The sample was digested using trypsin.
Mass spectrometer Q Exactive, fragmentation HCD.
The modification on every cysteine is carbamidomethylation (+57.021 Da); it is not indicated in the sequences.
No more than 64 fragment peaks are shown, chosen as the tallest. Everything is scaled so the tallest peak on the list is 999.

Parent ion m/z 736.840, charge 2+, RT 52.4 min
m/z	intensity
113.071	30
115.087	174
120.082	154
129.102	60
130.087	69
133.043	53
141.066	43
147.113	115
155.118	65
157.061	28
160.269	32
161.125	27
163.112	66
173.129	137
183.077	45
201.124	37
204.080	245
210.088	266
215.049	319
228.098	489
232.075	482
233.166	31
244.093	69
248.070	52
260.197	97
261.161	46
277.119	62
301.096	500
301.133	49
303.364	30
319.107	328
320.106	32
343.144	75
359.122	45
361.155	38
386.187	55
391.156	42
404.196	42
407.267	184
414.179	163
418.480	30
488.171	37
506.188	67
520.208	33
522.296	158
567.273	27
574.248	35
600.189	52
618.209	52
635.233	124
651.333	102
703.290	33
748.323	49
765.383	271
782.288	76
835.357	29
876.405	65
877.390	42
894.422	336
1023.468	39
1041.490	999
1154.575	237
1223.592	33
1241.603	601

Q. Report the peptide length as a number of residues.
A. 12 amino acid residues.

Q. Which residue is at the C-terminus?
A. Lysine (K).

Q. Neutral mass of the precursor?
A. 1471.665 Da [(m/z − 1.00728) × 2].

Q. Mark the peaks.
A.
ion	m/z
y_1	147.113
y_2	260.197
y_3	407.267
y_4	522.296
y_5	651.333
y_6	765.383
y_7	894.422
y_8	1041.490
y_9	1154.575
y_10	1241.603
b_2	232.075
b_3	319.107
y_1-H2O	129.102
y_1-NH3	130.087
y_7-H2O	876.405
y_7-NH3	877.390
y_10-H2O	1223.592
b_3-H2O	301.096
b_4-H2O	414.179
a_2	204.080
int SI-CO	173.129
int SI	201.124
int IF-CO	233.166
int EN	244.093
int CS	248.070
int IF	261.161
int FE	277.119
int CSI-H2O	343.144
int NED	359.122
int CSI	361.155
int NEDF	506.188
int FENE	520.208
immonium F	120.082
immonium C(cam)	133.043

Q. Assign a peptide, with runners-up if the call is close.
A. ACSIFENEDFLK
Estimated probability: 99%

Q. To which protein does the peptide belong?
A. Protein-arginine deiminase type-4 (PADI4, Q9UM07), residues 310 to 321.